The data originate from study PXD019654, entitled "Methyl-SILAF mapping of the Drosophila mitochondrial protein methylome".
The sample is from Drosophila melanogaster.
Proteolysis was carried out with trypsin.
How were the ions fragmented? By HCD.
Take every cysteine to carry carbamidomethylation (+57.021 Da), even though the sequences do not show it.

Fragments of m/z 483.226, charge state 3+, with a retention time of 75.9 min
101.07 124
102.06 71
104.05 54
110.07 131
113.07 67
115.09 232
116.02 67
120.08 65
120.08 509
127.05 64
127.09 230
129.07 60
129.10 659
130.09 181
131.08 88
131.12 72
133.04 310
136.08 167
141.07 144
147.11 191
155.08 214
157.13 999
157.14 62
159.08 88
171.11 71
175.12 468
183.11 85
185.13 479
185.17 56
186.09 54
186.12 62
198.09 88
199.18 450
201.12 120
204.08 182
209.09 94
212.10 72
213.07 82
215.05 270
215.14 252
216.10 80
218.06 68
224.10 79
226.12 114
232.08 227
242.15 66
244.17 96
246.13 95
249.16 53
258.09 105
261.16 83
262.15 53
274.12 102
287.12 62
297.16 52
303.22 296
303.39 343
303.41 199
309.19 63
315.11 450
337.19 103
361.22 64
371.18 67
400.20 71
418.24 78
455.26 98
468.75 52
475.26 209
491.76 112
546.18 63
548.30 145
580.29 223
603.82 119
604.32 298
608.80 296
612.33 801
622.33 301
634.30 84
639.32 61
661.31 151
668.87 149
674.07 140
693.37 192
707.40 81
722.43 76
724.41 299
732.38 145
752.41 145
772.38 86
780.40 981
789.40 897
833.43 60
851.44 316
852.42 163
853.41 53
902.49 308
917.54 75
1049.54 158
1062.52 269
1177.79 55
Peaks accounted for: 147.11 = y1 +K, 303.22 = y2 +R, 418.24 = y3 +D, 604.32 = y4 +W, 732.38 = y5 +Q, 789.40 = y6 +G, 902.49 = y7 +I, 1062.52 = y8 +C, 580.29 = y9^2 +P, 608.80 = y10^2 +G, 232.08 = b2 +AC, 546.18 = b5 +GPC, 129.10 = y1-H2O, 130.09 = y1-NH3, 772.38 = y6-NH3, 204.08 = a2, 315.11 = int CGP, 371.18 = int PCI, 101.07 = Q immonium, 133.04 = C(cam) immonium
Top hit: ACGPCIGQWDRK (confidence 99%)
PTMs: only the fixed ones; Molecular formula: C60H94N20O18S2; Explained intensity: 29%; Bond coverage: 10 of 11; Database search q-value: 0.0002; Neutral mass: 1446.656 Da